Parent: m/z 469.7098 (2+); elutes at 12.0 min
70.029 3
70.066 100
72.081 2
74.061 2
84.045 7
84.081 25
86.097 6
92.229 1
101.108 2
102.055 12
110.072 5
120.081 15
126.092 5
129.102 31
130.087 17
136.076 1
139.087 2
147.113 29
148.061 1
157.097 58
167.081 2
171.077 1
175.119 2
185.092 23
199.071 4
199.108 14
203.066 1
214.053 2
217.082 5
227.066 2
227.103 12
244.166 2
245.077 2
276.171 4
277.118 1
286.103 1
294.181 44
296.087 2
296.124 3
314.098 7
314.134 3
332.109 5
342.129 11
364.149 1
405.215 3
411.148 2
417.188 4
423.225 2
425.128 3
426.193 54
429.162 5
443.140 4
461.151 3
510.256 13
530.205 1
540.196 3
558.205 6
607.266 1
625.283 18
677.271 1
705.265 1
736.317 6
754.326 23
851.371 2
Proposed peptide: SPEDSEFK [very strong, 99%]
Mods: none
Elemental formula: C40H59N9O17
Precursor mass error: +2.3 ppm
Intensity explained: 92%
Bonds covered: 7 of 7
Protein: GEO08256p1 (CT27394, Q9W306)
Taxon: Drosophila melanogaster
Neutral mass: 937.405 Da
Identified fragments:
70.029 3 none
70.066 100 P immonium
72.081 2 none
74.061 2 none
84.045 7 E-H2O immonium
84.081 25 K-NH3 immonium
86.097 6 none
92.229 1 none
101.108 2 K immonium
102.055 12 E immonium
110.072 5 none
120.081 15 F immonium
126.092 5 none
129.102 31 y1-H2O
130.087 17 y1-NH3
136.076 1 none
139.087 2 none
147.113 29 y1
148.061 1 none
157.097 58 a2
167.081 2 b2-H2O
171.077 1 none
175.119 2 none
185.092 23 b2
199.071 4 int(SE-H2O)
199.108 14 int(PE-CO)
203.066 1 int(DS)
214.053 2 none
217.082 5 int(SE)
227.066 2 int(ED-H2O)
227.103 12 int(PE)
244.166 2 none
245.077 2 int(ED)
276.171 4 y2-H2O
277.118 1 int(EF)
286.103 1 none
294.181 44 y2
296.087 2 none
296.124 3 b3-H2O
314.098 7 int(EDS-H2O)
314.134 3 b3
332.109 5 int(EDS)
342.129 11 int(PED)
364.149 1 int(SEF)
405.215 3 y3-H2O
411.148 2 b4-H2O
417.188 4 y7-H2O++
423.225 2 y3
425.128 3 none
426.193 54 y7++
429.162 5 b4
443.140 4 none
461.151 3 int(EDSE)
510.256 13 y4
530.205 1 none
540.196 3 none
558.205 6 int(PEDSE)
607.266 1 y5-H2O
625.283 18 y5
677.271 1 none
705.265 1 none
736.317 6 y6-H2O
754.326 23 y6
851.371 2 y7

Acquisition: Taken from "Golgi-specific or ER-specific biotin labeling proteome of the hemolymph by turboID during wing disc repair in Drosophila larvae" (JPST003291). Origin (species): Drosophila melanogaster. Larval hemolymph was collected; biotinylated proteins were captured on NeutrAvidin beads, trypsin-digested and desalted on SDB tips. Peptides ran on EASY-nLC 1200 with a C18 nano column and Q Exactive in data-dependent mode, with label-free quantification. Recorded for this sample: material: larval hemolymph; genotype: fat body Mgat2-V5-TurboID (Golgi-targeted); treatment: wing disc ablation. Enzymatic digestion was performed using trypsin. Mass spectrometer Q Exactive, fragmentation HCD.